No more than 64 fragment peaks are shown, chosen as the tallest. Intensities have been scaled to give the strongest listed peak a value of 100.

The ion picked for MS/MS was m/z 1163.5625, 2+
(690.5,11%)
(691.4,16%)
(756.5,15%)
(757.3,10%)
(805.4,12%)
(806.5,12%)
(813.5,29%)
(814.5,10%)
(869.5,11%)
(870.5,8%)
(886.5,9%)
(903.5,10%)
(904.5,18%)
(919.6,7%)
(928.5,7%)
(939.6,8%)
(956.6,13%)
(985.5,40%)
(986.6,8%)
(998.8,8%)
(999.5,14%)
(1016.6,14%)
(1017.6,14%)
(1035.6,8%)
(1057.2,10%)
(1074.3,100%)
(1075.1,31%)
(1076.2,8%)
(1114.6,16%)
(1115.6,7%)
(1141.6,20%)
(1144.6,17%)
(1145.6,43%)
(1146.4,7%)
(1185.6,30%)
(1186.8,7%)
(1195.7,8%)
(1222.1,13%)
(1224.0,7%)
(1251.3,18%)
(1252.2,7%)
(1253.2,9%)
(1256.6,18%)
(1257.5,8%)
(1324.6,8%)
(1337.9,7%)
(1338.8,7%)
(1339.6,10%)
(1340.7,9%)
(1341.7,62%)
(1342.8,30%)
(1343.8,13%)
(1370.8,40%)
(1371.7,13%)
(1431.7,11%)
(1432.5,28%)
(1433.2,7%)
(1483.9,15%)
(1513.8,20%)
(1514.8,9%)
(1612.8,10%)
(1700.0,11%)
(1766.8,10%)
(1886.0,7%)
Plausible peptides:
1. VNVEGQSEINAAEGDGPVNALDK [99%]
PTMs: none
Calculated mass: 2325.1084 Da
Precursor error: +0.9 ppm
Backbone bonds with an ion: 12 of 22
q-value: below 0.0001
Neutral mass: 2325.110 Da
Assigned peaks: 1341.7 -> b13 | 985.5 -> y10 | 1370.8 -> y14 | 1342.8 -> b13 M+1 | 1185.6 -> y12 | 813.5 -> y8 | 1513.8 -> b15 | 1141.6 -> b11 | 1256.6 -> y13 | 1114.6 -> y11 | 756.5 -> y7 | 1483.9 -> y15 | 1371.7 -> y14 M+1 | 956.6 -> b9 | 1700.0 -> y17 | 1766.8 -> b18 | 814.5 -> y8 M+1 | 1612.8 -> y16 | 1057.2 -> y21 2+ | 1514.8 -> b15 M+1 | 1195.7 -> b12-NH3 | 986.6 -> y10 M+1 | 998.8 -> y20-H2O 2+ | 1257.5 -> y13 M+1 | 939.6 -> b9-NH3 | 1324.6 -> b13-NH3 | 1115.6 -> y11 M+1

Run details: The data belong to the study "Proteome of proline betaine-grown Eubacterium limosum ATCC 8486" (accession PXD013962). Sample from Eubacterium limosum. Digestion of the proteins employed trypsin. Instrument for these spectra: Orbitrap Fusion. MS2 resolution: low (0.5 m/z tolerance).